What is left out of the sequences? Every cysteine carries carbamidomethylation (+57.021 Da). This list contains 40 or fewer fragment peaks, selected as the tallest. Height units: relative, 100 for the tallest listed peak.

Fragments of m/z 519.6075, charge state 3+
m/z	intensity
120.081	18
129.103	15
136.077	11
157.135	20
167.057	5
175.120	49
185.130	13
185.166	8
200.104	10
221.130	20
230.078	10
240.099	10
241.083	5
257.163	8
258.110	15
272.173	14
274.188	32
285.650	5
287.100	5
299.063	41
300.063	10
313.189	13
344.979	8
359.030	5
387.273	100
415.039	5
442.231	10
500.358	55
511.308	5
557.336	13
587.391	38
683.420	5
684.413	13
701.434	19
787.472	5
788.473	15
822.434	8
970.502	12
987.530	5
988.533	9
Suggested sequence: LAQEQGGGDNSLLVR
Reliability: 99%
Close rivals: none in contention
Modifications: none
Explained intensity: 66%
Bond coverage: 10 of 14
Protein match: Vacuolar protein sorting-associated protein 51 homolog (VPS51, Q9UID3)
Species: Homo sapiens
Interpreted peaks:
120.081	18	unassigned
129.103	15	unassigned
136.077	11	unassigned
157.135	20	a2
167.057	5	unassigned
175.120	49	y1
185.130	13	b2
185.166	8	unassigned
200.104	10	internal AQ
221.130	20	unassigned
230.078	10	internal DN
240.099	10	internal QE-H2O
241.083	5	unassigned
257.163	8	y2-NH3
258.110	15	internal QE
272.173	14	unassigned
274.188	32	y2
285.650	5	unassigned
287.100	5	internal GDN
299.063	41	unassigned
300.063	10	unassigned
313.189	13	b3
344.979	8	unassigned
359.030	5	unassigned
387.273	100	y3
415.039	5	unassigned
442.231	10	b4
500.358	55	y4
511.308	5	unassigned
557.336	13	unassigned
587.391	38	y5
683.420	5	y6-H2O
684.413	13	y6-NH3
701.434	19	y6
787.472	5	unassigned
788.473	15	unassigned
822.434	8	unassigned
970.502	12	y10-NH3
987.530	5	y10
988.533	9	unassigned

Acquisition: The sample analysed here came from Homo sapiens. The protein sample was treated with trypsin for digestion. Ion dissociation was performed by HCD.